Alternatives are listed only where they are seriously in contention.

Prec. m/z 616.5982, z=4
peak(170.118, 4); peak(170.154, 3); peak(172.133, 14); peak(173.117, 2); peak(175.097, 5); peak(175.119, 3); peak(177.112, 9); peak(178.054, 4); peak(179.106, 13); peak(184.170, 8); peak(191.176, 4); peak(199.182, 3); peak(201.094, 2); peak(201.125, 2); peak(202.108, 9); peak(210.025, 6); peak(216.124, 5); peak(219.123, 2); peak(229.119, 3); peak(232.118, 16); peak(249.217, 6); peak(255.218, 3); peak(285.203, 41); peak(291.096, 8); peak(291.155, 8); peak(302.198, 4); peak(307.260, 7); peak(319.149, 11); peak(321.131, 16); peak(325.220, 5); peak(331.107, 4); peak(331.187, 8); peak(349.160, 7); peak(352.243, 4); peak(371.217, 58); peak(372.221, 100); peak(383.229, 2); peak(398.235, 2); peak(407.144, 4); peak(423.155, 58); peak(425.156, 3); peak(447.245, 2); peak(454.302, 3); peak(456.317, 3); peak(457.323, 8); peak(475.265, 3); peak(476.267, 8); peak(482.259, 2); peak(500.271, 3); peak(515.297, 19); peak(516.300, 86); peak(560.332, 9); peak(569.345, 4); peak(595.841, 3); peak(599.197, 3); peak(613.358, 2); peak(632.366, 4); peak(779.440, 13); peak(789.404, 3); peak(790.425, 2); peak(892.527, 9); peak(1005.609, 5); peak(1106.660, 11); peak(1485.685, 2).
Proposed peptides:
#1 SALLDLLSASTDGLTLIFVETKR 90%
Modifications: none
Molecular formula: C110H187N27O36
Bond coverage: 8 of 22
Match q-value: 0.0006
From protein: ATP-dependent RNA helicase DED1 (DED1, P06634)
Observed mass: 2462.364 Da
Peaks accounted for:
peak(170.118, 4) <unknown>; peak(170.154, 3) <unknown>; peak(172.133, 14) <unknown>; peak(173.117, 2) <unknown>; peak(175.097, 5) <unknown>; peak(175.119, 3) <y1>; peak(177.112, 9) <unknown>; peak(178.054, 4) <unknown>; peak(179.106, 13) <unknown>; peak(184.170, 8) <unknown>; peak(191.176, 4) <unknown>; peak(199.182, 3) <unknown>; peak(201.094, 2) <unknown>; peak(201.125, 2) <unknown>; peak(202.108, 9) <unknown>; peak(210.025, 6) <unknown>; peak(216.124, 5) <unknown>; peak(219.123, 2) <unknown>; peak(229.119, 3) <unknown>; peak(232.118, 16) <unknown>; peak(249.217, 6) <unknown>; peak(255.218, 3) <unknown>; peak(285.203, 41) <y2-H2O>; peak(291.096, 8) <unknown>; peak(291.155, 8) <unknown>; peak(302.198, 4) <unknown>; peak(307.260, 7) <unknown>; peak(319.149, 11) <unknown>; peak(321.131, 16) <unknown>; peak(325.220, 5) <unknown>; peak(331.107, 4) <unknown>; peak(331.187, 8) <unknown>; peak(349.160, 7) <unknown>; peak(352.243, 4) <unknown>; peak(371.217, 58) <unknown>; peak(372.221, 100) <unknown>; peak(383.229, 2) <unknown>; peak(398.235, 2) <unknown>; peak(407.144, 4) <unknown>; peak(423.155, 58) <unknown>; peak(425.156, 3) <unknown>; peak(447.245, 2) <unknown>; peak(454.302, 3) <unknown>; peak(456.317, 3) <unknown>; peak(457.323, 8) <unknown>; peak(475.265, 3) <unknown>; peak(476.267, 8) <unknown>; peak(482.259, 2) <b5-H2O>; peak(500.271, 3) <b5>; peak(515.297, 19) <y4-H2O>; peak(516.300, 86) <unknown>; peak(560.332, 9) <unknown>; peak(569.345, 4) <unknown>; peak(595.841, 3) <unknown>; peak(599.197, 3) <unknown>; peak(613.358, 2) <b6>; peak(632.366, 4) <y5>; peak(779.440, 13) <y6>; peak(789.404, 3) <unknown>; peak(790.425, 2) <unknown>; peak(892.527, 9) <y7>; peak(1005.609, 5) <y8>; peak(1106.660, 11) <y9>; peak(1485.685, 2) <unknown>.

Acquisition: The study covers Chlamydomonas reinhardtii and Saccharomyces cerevisiae. Sample details: material: cell lysate; medium: full medium with 2% glucose; extract: GFP-Trap co-immunoprecipitation, on-bead tryptic digest. The proteins had been digested by trypsin. Mass spectrometer used: Q Exactive HF. Note that fragments of known charge are reported as if singly charged.